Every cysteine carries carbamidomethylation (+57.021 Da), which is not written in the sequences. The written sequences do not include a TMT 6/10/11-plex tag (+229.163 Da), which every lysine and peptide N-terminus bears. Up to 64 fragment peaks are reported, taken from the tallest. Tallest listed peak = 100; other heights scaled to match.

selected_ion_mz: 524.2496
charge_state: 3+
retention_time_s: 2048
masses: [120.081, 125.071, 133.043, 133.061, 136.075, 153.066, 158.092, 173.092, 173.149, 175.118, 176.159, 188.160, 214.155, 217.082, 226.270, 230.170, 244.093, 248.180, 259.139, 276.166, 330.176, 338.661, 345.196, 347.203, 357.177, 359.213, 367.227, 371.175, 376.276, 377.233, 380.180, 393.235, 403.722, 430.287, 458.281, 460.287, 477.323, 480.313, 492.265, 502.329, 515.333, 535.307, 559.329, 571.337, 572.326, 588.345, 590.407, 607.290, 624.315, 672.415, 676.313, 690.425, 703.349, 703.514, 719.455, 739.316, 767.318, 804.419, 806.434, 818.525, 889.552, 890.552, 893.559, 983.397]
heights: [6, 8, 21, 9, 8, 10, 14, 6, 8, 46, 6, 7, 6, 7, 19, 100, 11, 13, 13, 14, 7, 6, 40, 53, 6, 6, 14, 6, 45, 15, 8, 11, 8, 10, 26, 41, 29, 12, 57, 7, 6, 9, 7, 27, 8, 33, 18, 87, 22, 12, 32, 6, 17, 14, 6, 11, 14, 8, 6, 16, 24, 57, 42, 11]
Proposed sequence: FDDCTDQLATR
Match confidence: confident
Close rivals: none close
Mods: only the fixed ones
Chemical formula: C62[13C]4H104N17[15N]O24S
Precursor error: -1.7 ppm
Explained intensity: 43%
Stretches of unproven order: F1-D2, T5-D6
Peak identities:
120.081	immonium F
133.043	immonium C(cam)
158.092	y(1)-17
175.118	y(1)
230.170	whole tag
259.139	y(2)-17
276.166	y(2)
330.176	y(3)-17
347.203	y(3)
357.177	int(DQL)
460.287	y(4)
492.265	b(2)
588.345	y(5)
607.290	b(3)
767.318	b(4)
804.419	y(7)
983.397	b(6)

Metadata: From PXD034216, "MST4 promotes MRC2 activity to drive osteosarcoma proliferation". The sample was taken from Homo sapiens. Sample conditions: strain: SaOS-2; material: osteosarcoma cells; tmt mix: MST4 overexpression and empty vector control, three replicates each. Enzymatic digestion was performed using trypsin. MS2 spectra: HCD, acquired on Orbitrap Fusion.